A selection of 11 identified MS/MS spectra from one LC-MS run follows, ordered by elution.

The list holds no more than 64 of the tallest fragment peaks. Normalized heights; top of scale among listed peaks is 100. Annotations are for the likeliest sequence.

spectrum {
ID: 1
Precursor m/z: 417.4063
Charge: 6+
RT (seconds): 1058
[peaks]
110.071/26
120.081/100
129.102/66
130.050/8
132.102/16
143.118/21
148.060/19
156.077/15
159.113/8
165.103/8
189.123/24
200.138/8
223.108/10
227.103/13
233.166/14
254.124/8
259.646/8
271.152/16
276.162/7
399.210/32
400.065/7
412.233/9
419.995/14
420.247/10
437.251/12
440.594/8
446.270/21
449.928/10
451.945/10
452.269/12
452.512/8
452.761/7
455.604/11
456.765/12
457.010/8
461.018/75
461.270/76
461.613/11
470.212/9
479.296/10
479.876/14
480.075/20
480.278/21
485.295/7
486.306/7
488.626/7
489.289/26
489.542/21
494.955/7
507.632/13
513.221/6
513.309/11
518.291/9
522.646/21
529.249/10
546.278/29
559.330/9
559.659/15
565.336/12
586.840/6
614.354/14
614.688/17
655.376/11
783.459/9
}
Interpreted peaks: {"immonium H": 110.07, "immonium F": 120.08, "y1-H2O": 130.05, "y1": 148.06, "b2-NH3": 254.12, "b2": 271.15, "b3": 399.21, "y12+++": 437.25, "y4": 446.27, "y14+++": 522.65, "b4-NH3": 529.25, "b4": 546.28, "y15+++": 565.34, "y11++": 586.84, "y16+++": 614.35, "y16+++ iso1": 614.69, "y12++": 655.38, "y14++": 783.46}
Assignment: NRQFLFQKKHVGRSKAQVAKE
Confidence: 0.99
Also possible: none
Protein: SUMO-activating enzyme subunit 2 (UBA2, Q9UBT2)
Protein's organism: Homo sapiens
Order not fixed by the main ion series: N1-R2, V11-Q17, V18-K20

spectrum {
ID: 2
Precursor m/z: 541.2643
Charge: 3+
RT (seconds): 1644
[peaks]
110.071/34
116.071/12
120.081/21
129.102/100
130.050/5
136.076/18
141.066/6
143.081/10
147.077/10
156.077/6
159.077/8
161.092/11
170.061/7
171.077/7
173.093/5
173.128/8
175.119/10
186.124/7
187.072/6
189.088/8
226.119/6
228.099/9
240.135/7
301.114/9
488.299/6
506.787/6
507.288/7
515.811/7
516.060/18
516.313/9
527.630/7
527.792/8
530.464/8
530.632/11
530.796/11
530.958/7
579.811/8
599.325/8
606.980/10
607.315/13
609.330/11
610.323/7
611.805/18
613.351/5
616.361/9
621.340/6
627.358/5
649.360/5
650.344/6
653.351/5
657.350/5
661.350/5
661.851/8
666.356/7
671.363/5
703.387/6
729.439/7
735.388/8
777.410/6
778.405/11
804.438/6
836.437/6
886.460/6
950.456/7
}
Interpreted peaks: {"a2": 159.08, "b2": 187.07, "b3": 301.11, "y10-CH4SO++": 579.81, "y10++": 611.81, "y7-CH4SO": 886.46, "y7": 950.46}
Assignment: ADNVGSKQM(+15.99)QQIRM
Confidence: 0.85
Also possible: none
Order not fixed by the main ion series: A1-D2, G5-K7, Q8-M14

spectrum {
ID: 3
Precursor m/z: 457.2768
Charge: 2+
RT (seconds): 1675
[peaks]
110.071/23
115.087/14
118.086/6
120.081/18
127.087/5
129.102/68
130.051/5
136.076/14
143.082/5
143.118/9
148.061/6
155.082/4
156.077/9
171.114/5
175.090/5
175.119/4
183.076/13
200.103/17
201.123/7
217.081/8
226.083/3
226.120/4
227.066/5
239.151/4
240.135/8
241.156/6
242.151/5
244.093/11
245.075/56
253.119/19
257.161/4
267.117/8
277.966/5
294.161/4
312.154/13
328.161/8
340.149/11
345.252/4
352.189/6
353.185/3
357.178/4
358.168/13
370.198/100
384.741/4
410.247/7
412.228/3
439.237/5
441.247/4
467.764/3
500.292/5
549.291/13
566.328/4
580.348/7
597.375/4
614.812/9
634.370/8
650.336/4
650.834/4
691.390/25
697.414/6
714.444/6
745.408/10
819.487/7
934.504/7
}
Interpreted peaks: {"y1": 118.09, "b2-NH3": 183.08, "b2": 200.10, "b3": 328.16, "y3": 345.25, "b4": 441.25, "y6-NH3": 697.41, "y6": 714.44}
Assignment: AQQIQKVV
Confidence: 0.90
Also possible: none
Protein: Eukaryotic initiation factor 4A-I (EIF4A1, P60842)
Protein's organism: Homo sapiens
Order not fixed by the main ion series: A1-Q2, K6-V7

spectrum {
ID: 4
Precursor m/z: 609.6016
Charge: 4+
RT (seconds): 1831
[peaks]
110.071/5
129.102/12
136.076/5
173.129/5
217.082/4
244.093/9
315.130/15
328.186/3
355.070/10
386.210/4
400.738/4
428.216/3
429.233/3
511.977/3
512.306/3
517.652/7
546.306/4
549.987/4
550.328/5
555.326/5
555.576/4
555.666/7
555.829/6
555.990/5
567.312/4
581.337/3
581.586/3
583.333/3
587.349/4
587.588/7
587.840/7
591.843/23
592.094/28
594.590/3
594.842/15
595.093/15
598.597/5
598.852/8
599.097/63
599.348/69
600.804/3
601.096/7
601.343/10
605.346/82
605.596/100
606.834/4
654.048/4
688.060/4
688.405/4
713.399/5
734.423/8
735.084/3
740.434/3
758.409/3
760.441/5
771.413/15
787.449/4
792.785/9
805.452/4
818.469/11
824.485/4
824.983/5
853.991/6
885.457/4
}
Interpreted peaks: {"immonium Y": 136.08, "y7++": 386.21, "b6++": 400.74, "b13+++": 517.65, "y5": 546.31, "b14+++": 555.67, "prec-NH3++++": 605.35, "prec-NH3++++ iso1": 605.60, "y18+++": 654.05, "b18+++": 688.06, "y13++": 713.40, "y20+++": 760.44, "y7": 771.41, "y15++": 818.47, "b14-NH3++": 824.49, "b14-NH3++ iso1": 824.98, "y16++": 853.99, "y8": 885.46}
Assignment: RYRPRAPIIAVTRNPQTARQA
Confidence: 0.90
Also possible: none
Protein: Pyruvate kinase PKM (PKM, P14618)
Protein's organism: Homo sapiens
Order not fixed by the main ion series: Y2-R3, P4-R5, P7-I8, I9-R13, P15-Q16, T17-A18, R19-A21

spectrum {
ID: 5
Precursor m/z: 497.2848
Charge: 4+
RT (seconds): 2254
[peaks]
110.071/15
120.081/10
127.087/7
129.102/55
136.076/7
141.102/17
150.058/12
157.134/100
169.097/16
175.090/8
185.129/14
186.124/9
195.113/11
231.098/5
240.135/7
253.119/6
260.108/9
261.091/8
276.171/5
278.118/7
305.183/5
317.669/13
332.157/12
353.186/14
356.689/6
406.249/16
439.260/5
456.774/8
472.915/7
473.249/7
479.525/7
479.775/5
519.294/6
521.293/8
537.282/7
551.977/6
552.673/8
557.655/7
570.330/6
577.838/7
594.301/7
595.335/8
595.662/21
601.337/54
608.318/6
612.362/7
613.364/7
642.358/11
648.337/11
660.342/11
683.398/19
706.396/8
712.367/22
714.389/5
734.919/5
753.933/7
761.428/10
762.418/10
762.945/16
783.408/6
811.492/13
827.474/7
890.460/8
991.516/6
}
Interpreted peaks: {"y1": 150.06, "a2": 157.13, "b2": 185.13, "y2-H2O": 260.11, "y2-NH3": 261.09, "y2": 278.12, "y17++++": 479.53, "y17++++ iso1": 479.78, "y4": 519.29, "b16+++": 570.33, "y16+++": 601.34, "b12++": 613.36, "y5": 648.34, "y6": 761.43, "y7": 890.46, "y8": 991.52}
Assignment: AIGKARQAAKTEIEKLQM
Confidence: 0.90
Also possible: none
Protein: Proteasome subunit alpha type-3 (PSMA3, P25788)
Protein's organism: Homo sapiens
Order not fixed by the main ion series: G3-K10, K15-L16

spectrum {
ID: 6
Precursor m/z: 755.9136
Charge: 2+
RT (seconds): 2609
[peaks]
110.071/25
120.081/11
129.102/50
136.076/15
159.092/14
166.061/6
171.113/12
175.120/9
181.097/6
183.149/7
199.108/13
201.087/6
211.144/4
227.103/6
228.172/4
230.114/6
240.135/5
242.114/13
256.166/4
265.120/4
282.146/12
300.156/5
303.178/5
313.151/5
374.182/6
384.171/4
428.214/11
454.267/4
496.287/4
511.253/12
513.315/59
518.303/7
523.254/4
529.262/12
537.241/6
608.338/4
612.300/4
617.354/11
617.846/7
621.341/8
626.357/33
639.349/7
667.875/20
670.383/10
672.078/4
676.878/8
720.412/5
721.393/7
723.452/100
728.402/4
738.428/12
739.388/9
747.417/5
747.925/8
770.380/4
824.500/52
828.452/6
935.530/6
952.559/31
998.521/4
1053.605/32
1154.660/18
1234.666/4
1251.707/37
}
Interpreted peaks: {"internal TP-CO": 171.11, "y1": 175.12, "internal TP-H2O": 181.10, "internal PI-CO": 183.15, "internal TP": 199.11, "internal PI": 211.14, "internal TQ": 230.11, "b3-H2O": 242.11, "internal TPT-H2O": 282.15, "internal TPT": 300.16, "y2": 303.18, "internal PTTQ": 428.21, "y4-NH3": 496.29, "y4": 513.32, "y9-H2O++": 518.30, "internal PTTQT": 529.26, "y11-H2O++": 617.35, "y11-NH3++": 617.85, "y11++": 626.36, "y12-H2O++": 667.88, "y12++": 676.88, "y6": 723.45, "y7": 824.50, "y8-NH3": 935.53, "y8": 952.56, "b10": 998.52, "y9": 1053.61, "y10": 1154.66, "y11": 1251.71}
Assignment: ASTPTTQTPIPLQR
Confidence: 0.99
Also possible: none
Protein: Mannose-6-phosphate isomerase (MPI, P34949)
Protein's organism: Homo sapiens
Order not fixed by the main ion series: A1-S2, P9-I10, P11-L12

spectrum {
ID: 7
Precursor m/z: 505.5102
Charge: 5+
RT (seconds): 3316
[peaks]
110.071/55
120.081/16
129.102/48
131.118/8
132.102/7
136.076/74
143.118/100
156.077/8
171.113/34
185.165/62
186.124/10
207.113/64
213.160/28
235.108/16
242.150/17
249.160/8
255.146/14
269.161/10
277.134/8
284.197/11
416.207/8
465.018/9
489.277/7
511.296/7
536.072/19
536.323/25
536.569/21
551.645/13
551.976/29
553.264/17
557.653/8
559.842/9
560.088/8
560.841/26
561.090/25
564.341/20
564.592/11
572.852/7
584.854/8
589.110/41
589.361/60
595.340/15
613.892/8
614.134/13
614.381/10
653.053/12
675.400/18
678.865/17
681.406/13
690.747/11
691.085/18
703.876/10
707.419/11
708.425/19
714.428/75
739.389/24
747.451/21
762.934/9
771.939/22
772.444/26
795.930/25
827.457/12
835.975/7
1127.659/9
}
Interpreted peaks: {"immonium H": 110.07, "a2": 143.12, "b2": 171.11, "y2": 255.15, "b3": 284.20, "b11-NH3++": 560.84, "y10-NH3++": 564.34, "y10++": 572.85, "y17+++": 653.05, "y18+++": 690.75, "y18+++ iso1": 691.09, "y19+++": 714.43, "y20+++": 747.45, "y10-NH3": 1127.66}
Assignment: AVLVALKRAQSELAAHQKKILHV
Confidence: 0.90
Also possible: none
Protein: Proteasome subunit alpha type-1 (PSMA1, P25786)
Protein's organism: Homo sapiens
Order not fixed by the main ion series: A1-V2, K7-L13, A14-L21, H22-V23

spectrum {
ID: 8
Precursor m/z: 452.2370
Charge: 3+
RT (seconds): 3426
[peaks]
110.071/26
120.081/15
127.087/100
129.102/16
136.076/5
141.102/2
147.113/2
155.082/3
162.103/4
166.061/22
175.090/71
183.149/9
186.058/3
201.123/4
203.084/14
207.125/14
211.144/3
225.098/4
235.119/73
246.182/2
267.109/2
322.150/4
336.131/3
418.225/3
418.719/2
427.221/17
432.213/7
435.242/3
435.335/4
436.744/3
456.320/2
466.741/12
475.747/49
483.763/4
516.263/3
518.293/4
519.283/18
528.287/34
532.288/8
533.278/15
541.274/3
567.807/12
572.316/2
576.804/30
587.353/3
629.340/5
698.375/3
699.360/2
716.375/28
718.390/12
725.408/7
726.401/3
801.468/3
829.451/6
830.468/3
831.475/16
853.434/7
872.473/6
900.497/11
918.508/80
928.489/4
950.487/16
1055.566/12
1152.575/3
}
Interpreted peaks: {"immonium H": 110.07, "a2": 175.09, "b2": 203.08, "internal PHS": 322.15, "internal MRID": 516.26, "y9++": 528.29, "y10-H2O++": 567.81, "y10++": 576.80, "y5": 587.35, "y6": 718.39, "y7": 831.48, "y8-H2O": 900.50, "y8": 918.51, "y9": 1055.57, "b10": 1152.58}
Assignment: AMPHSIMRIDIA
Confidence: 0.99
Also possible: none
Protein: Alpha-centractin (ACTR1A, P61163)
Protein's organism: Homo sapiens
Order not fixed by the main ion series: A1-M2, R8-D10, I11-A12

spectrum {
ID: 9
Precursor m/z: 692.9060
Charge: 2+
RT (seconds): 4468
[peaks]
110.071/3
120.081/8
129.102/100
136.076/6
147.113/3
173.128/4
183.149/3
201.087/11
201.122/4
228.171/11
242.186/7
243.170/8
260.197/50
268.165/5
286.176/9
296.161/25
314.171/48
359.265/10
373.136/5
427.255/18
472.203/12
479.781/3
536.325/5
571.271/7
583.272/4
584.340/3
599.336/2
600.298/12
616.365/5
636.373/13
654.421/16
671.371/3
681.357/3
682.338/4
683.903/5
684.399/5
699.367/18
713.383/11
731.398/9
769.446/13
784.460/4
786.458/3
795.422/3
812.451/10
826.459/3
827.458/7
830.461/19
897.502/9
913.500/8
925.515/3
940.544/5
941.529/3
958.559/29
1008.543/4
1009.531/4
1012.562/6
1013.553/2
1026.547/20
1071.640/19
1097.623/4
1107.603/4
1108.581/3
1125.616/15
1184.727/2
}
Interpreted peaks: {"internal SL-CO": 173.13, "b2": 201.09, "internal SL": 201.12, "internal KV": 228.17, "y2-H2O": 242.19, "y2-NH3": 243.17, "y2": 260.20, "a3": 286.18, "b3-H2O": 296.16, "b3": 314.17, "y3": 359.27, "internal DQE": 373.14, "b4": 427.26, "internal VDQE": 472.20, "y8++": 479.78, "y9++": 536.33, "y5-NH3": 599.34, "y5": 616.37, "b6": 654.42, "prec-H2O++": 683.90, "prec-NH3++": 684.40, "y6-H2O": 713.38, "y6": 731.40, "b7": 769.45, "y7-H2O": 812.45, "y7": 830.46, "b8": 897.50, "y8-H2O": 940.54, "y8-NH3": 941.53, "y8": 958.56, "b9-H2O": 1008.54, "b9": 1026.55, "y9": 1071.64, "a10": 1097.62, "b10-H2O": 1107.60, "b10-NH3": 1108.58, "b10": 1125.62, "y10": 1184.73}
Assignment: (+42.01)-ASLLKVDQEVKL
Confidence: 0.99
Also possible: none
Protein: Proteasome activator complex subunit 3 (PSME3, P61289)
Protein's organism: Homo sapiens
Order not fixed by the main ion series: A1-S2, K11-L12

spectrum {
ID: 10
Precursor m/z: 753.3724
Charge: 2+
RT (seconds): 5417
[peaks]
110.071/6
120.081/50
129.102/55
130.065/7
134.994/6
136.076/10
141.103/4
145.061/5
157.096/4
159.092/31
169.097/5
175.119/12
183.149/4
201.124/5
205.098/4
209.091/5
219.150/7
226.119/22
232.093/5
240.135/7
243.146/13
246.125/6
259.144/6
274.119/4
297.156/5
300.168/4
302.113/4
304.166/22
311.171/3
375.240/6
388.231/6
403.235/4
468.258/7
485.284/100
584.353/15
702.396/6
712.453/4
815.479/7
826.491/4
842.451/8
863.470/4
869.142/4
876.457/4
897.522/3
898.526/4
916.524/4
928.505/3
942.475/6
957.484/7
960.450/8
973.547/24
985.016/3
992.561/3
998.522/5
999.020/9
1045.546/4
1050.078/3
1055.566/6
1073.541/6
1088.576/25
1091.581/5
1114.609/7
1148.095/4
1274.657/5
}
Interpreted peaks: {"b2": 145.06, "immonium W": 159.09, "b3": 232.09, "y5": 702.40, "y6": 815.48, "y7": 916.52, "b9": 960.45, "y8": 973.55, "a10": 1045.55, "b10": 1073.54, "y9": 1088.58, "y10": 1274.66}
Assignment: SGSWDGTLRLWDL
Confidence: 0.99
Also possible: none
Protein: Small ribosomal subunit protein RACK1 (RACK1, P63244)
Protein's organism: Homo sapiens
Order not fixed by the main ion series: S1-G2, W11-L13

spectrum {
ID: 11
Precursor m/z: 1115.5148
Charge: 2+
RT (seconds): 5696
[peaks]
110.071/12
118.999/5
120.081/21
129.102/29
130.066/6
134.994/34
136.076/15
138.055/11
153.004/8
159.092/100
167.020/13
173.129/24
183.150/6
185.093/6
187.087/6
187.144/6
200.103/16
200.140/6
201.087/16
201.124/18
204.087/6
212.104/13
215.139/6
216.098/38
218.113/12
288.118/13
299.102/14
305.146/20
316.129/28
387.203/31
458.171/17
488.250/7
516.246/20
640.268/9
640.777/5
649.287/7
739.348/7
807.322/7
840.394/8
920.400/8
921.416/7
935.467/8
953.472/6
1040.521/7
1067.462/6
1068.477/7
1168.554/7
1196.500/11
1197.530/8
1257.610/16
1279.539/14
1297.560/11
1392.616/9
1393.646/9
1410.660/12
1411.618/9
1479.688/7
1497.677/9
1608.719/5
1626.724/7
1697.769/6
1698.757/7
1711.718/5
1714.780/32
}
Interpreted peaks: {"immonium H": 110.07, "immonium F": 120.08, "immonium W": 159.09, "a2": 173.13, "internal TI-CO": 187.14, "y2-H2O": 200.10, "y2-NH3": 201.09, "b2": 201.12, "internal PN": 212.10, "internal TI": 215.14, "internal SQ": 216.10, "y2": 218.11, "y3-NH3": 288.12, "y3": 305.15, "internal WE": 316.13, "b3": 387.20, "internal PNMD": 458.17, "a4": 488.25, "b4": 516.25, "y11": 1257.61, "y15": 1714.78}
Assignment: SLWEPNMDPDHLFETISQA
Confidence: 0.90
Also possible: none
Protein: Proteasome subunit beta type-3 (PSMB3, P49720)
Protein's organism: Homo sapiens
Order not fixed by the main ion series: S1-L2, P5-D8, P9-I16, Q18-A19

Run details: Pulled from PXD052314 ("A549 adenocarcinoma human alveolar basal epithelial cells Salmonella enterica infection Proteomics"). Species in the dataset: Escherichia coli and Homo sapiens. The sample: strain: A549; material: cells. The workflow contained no protease digestion step. The mass spectrometer used was Orbitrap Exploris 480, with HCD as the fragmentation method.